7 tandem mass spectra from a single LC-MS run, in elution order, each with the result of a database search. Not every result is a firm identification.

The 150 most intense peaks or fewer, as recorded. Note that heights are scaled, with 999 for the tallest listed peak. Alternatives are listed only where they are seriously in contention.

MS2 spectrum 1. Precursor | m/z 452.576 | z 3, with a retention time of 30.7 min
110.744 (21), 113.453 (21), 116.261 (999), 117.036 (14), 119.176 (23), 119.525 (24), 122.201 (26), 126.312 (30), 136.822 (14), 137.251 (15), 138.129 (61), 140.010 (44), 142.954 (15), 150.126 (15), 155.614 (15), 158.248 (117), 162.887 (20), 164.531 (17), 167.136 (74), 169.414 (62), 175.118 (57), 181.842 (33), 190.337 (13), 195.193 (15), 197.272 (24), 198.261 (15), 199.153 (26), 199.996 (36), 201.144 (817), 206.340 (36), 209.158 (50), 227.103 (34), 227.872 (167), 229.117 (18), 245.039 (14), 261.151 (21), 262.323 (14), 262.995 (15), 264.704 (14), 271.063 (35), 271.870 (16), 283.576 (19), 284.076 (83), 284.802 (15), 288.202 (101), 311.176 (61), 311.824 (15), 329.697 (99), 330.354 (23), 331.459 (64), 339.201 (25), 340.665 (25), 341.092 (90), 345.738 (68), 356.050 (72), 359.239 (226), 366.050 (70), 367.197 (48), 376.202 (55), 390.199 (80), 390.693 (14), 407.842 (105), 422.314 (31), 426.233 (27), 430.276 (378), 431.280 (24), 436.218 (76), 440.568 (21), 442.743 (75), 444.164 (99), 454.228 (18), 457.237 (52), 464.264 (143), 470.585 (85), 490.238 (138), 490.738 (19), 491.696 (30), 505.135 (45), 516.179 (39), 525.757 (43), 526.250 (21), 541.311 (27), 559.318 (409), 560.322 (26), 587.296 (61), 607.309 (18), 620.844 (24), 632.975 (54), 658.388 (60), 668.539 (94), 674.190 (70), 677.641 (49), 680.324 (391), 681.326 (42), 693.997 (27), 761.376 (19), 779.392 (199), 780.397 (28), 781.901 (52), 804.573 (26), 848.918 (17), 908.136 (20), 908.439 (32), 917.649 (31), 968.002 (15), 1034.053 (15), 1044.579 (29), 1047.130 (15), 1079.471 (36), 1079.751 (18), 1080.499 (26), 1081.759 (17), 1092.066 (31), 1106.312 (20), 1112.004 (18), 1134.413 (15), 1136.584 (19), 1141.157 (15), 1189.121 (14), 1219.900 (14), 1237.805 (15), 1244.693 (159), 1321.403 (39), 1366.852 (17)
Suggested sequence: EDKVPEVEAALR (confidence 0.99)
Assignments:
mz,ion
175.118,y1
288.202,y2
329.697,y6++
340.665,b6-H2O++
359.239,y3
390.199,b7-H2O++
390.693,b7-NH3++
430.276,y4
431.280,y4 isotope
442.743,y8++
454.228,b4-H2O
490.238,b9-H2O++
490.738,b9-H2O++ isotope
525.757,b10-H2O++
526.250,b10-NH3++
541.311,y5-H2O
559.318,y5
560.322,y5 isotope
658.388,y6
680.324,b6-H2O
681.326,b6-H2O isotope
779.392,b7-H2O
780.397,b7-H2O isotope
908.439,b8-H2O

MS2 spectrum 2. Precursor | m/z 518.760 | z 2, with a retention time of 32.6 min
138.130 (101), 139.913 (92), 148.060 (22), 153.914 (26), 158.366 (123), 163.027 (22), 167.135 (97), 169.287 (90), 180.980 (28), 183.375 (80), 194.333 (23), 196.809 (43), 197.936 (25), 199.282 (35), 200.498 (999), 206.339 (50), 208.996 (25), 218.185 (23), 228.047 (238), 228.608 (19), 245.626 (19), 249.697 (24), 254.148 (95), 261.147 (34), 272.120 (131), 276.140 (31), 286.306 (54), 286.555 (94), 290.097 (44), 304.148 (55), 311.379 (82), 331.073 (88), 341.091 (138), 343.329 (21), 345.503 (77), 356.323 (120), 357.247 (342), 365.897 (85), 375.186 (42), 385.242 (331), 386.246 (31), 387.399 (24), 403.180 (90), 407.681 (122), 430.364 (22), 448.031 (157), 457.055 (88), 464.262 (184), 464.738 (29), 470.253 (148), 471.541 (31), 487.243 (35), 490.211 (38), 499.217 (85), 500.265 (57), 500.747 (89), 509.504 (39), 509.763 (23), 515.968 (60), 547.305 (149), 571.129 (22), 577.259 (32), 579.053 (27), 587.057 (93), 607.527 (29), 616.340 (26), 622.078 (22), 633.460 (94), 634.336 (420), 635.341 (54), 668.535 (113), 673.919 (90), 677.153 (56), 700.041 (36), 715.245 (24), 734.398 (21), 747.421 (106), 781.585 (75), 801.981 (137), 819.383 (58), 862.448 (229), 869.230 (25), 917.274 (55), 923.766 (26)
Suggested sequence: SSDLSSALEK (confidence 0.45)
Assignments:
mz,ion
290.097,b3
375.186,a4
403.180,b4
490.211,b5
547.305,y5
634.336,y6
635.341,y6 isotope
747.421,y7
862.448,y8

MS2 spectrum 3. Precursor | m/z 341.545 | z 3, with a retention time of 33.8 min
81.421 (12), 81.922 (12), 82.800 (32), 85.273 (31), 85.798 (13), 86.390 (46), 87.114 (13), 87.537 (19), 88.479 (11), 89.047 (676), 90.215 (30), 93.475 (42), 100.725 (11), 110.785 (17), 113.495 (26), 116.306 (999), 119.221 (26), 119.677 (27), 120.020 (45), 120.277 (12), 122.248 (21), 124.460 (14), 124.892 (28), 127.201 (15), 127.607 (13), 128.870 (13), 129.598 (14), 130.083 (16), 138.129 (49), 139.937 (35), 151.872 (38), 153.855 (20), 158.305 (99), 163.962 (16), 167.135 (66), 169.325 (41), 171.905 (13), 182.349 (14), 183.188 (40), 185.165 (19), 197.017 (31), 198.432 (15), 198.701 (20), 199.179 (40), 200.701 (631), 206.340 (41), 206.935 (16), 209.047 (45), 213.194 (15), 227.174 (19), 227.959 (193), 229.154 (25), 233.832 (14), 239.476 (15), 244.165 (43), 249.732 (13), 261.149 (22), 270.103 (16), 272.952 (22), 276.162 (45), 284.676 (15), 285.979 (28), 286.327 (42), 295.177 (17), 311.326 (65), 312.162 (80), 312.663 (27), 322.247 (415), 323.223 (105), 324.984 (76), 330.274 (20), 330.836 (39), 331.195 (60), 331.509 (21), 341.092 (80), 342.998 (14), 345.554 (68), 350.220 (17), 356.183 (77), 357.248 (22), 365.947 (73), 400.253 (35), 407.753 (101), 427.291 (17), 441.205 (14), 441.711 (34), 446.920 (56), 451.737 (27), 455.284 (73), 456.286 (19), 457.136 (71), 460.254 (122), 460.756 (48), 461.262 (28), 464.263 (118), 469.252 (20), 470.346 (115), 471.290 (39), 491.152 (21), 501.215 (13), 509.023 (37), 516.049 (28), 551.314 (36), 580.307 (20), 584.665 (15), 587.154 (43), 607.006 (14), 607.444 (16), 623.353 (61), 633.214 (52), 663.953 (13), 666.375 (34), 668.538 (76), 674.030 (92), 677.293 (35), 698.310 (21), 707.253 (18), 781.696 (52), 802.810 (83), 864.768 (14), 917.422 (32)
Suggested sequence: LLDLPNLPK (confidence 0.40)
Assignments:
mz,ion
199.179,a2
227.174,b2
244.165,y2
276.162,y5-NH3++
284.676,y5++
357.248,y3
427.291,a4
455.284,b4
456.286,b4 isotope
471.290,y4
551.314,y5-NH3
666.375,b6

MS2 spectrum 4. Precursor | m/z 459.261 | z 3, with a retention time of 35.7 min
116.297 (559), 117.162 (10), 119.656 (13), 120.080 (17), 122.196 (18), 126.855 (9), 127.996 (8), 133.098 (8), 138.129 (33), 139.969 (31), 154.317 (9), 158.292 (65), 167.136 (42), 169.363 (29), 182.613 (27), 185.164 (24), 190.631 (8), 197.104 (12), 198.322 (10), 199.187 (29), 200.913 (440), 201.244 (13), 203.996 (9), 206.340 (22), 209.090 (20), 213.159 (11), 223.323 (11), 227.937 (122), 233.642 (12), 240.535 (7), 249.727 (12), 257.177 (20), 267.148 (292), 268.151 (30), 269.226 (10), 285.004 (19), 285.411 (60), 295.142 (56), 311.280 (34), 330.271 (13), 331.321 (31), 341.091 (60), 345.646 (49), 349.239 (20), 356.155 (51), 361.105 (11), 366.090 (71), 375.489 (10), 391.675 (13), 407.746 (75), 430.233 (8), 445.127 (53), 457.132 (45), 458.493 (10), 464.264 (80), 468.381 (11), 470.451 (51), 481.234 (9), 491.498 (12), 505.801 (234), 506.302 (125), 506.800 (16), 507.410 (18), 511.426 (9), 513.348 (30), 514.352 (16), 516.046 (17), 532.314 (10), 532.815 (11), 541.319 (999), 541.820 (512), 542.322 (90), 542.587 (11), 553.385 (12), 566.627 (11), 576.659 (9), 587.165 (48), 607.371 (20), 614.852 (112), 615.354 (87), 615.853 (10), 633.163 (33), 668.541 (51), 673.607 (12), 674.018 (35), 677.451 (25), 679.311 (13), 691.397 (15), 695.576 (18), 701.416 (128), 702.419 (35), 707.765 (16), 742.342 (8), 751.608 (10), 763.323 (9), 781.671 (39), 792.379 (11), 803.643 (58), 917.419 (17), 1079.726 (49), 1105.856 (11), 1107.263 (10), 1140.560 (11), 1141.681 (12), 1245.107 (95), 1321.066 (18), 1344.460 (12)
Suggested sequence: FFAPTDLAPLRK (confidence 0.95)
Assignments:
mz,ion
120.080,Imm-F
257.177,y4++
267.148,a2
268.151,a2 isotope
295.142,b2
349.239,y6++
505.801,y9++
506.302,y9++ isotope
506.800,y9++ 2nd isotope
513.348,y4
514.352,y4 isotope
532.314,y10-H2O++
532.815,y10-H2O++ isotope
541.319,y10++
541.820,y10++ isotope
542.322,y10++ 2nd isotope
614.852,y11++
615.354,y11++ isotope
615.853,y11++ 2nd isotope
679.311,b6

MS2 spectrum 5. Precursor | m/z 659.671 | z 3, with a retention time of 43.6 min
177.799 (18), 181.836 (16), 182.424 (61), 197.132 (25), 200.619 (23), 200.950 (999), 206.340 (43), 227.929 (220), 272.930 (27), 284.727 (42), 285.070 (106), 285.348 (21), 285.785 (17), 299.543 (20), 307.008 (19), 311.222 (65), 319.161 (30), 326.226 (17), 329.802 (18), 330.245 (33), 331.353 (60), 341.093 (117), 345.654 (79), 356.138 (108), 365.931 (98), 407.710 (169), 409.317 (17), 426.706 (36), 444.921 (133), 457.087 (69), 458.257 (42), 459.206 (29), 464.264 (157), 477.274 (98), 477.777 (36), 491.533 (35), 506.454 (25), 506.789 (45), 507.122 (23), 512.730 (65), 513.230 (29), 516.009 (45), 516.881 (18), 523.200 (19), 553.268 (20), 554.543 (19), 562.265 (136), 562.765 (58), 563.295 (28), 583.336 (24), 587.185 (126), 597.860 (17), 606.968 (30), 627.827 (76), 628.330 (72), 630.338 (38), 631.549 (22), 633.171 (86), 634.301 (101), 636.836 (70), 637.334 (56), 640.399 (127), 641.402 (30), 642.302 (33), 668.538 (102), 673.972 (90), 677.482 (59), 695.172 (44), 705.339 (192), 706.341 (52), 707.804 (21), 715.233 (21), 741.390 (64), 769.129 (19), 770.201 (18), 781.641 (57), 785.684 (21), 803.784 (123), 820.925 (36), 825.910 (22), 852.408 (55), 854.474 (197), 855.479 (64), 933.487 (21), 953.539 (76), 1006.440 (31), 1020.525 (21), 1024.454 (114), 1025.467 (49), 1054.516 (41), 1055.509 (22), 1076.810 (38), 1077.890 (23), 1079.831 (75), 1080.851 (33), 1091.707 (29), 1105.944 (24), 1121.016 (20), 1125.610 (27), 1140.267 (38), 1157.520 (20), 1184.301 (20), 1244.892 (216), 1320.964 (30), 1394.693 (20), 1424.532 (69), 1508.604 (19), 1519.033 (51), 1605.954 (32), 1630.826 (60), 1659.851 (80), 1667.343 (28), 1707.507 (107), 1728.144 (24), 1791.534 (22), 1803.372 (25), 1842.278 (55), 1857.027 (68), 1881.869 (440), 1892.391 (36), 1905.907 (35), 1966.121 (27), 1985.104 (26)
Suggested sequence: IHLETFIVN[Deamidated]GFASDIN[Deamidated]GK (confidence 0.80)
Assignments:
mz,ion
319.161,y3
426.706,y8++
477.274,b8++
477.777,b8++ isotope
512.730,y10++
513.230,y10++ isotope
562.265,y11++
562.765,y11++ isotope
563.295,b10++
627.827,b11-H2O++
628.330,b11-H2O++ isotope
634.301,y6
636.836,b11++
637.334,b11++ isotope
705.339,y7
706.341,y7 isotope
741.390,b6
852.408,y8
854.474,b7
855.479,b7 isotope
953.539,b8
1006.440,y10-H2O
1024.454,y10

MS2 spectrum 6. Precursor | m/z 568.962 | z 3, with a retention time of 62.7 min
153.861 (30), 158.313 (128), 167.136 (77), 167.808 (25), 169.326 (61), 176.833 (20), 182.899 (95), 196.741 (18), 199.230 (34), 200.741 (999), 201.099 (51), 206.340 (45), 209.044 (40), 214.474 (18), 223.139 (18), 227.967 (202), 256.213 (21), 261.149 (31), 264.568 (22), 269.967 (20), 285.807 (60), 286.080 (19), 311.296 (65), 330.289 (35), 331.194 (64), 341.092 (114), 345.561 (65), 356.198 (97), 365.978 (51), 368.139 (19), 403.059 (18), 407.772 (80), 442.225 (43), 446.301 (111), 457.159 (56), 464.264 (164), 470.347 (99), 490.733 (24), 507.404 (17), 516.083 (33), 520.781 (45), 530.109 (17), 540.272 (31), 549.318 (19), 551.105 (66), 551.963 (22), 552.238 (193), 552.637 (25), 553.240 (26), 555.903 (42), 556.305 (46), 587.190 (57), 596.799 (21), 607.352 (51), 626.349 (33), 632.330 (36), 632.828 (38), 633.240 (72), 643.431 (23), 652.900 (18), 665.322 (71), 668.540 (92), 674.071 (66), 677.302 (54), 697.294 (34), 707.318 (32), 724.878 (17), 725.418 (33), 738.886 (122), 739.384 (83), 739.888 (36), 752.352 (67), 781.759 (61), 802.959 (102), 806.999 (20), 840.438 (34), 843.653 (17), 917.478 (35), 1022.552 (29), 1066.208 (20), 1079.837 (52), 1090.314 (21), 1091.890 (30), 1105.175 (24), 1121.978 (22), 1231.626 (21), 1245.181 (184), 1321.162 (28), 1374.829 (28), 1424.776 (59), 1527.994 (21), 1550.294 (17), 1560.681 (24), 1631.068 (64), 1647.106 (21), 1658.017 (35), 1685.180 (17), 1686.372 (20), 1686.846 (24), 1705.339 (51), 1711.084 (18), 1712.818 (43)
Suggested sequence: N[Deamidated]LGGVAIVDLSLDDFR (confidence 0.80)
Assignments:
mz,ion
442.225,b5
490.733,y8++
540.272,y9++
552.238,y4
553.240,y4 isotope
626.349,b7
632.330,y11++
632.828,y11++ isotope
665.322,y5
725.418,b8
738.886,y14++
739.384,y14++ isotope
739.888,y14++ 2nd isotope
752.352,y6
840.438,b9
1022.552,b11-H2O

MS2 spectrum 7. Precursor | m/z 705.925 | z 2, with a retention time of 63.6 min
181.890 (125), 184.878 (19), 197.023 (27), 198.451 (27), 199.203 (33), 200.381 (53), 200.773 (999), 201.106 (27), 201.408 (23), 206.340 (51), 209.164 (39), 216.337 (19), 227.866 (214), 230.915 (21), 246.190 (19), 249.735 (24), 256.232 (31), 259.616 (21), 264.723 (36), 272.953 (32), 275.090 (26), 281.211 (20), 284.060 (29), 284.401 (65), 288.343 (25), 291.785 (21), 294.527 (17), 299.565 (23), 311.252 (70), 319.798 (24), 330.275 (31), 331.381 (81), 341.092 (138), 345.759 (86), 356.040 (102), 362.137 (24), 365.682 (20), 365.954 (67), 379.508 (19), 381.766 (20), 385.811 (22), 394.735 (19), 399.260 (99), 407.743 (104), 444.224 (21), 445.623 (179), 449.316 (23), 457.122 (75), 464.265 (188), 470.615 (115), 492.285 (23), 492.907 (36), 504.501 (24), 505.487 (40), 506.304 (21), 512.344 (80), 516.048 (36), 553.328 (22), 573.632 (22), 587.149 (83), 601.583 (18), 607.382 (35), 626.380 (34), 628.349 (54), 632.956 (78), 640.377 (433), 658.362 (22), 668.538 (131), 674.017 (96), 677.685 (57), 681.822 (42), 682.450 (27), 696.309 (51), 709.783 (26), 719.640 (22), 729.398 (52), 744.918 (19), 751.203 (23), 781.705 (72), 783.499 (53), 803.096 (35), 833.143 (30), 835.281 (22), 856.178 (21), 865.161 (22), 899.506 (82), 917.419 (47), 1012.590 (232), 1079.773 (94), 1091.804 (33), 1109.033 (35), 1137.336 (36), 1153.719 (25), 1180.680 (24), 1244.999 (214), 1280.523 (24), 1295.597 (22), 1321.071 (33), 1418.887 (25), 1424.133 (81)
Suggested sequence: GMAALALTGLLPAVL (confidence 0.70)
Assignments:
mz,ion
399.260,y4
444.224,b5
512.344,y5
628.349,b7
682.450,y7
729.398,b8
783.499,y8
899.506,b10
1012.590,b11
1180.680,b13

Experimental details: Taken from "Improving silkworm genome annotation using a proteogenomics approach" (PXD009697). organism=Bombyx mori. Proteogenomic reannotation of the silkworm genome using about 9.8 million mass spectra pooled from earlier proteomics analyses of many silkworm tissues (silk glands, gonads, head, brain, endocrine glands, hemolymph, fat body, embryo) of domestic silkworm and posterior silk gland of wild silkworm. Spectra were searched to find new genes, splice variants and corrected gene models. The peptides come from proteins digested with trypsin. Data were collected on LTQ Orbitrap.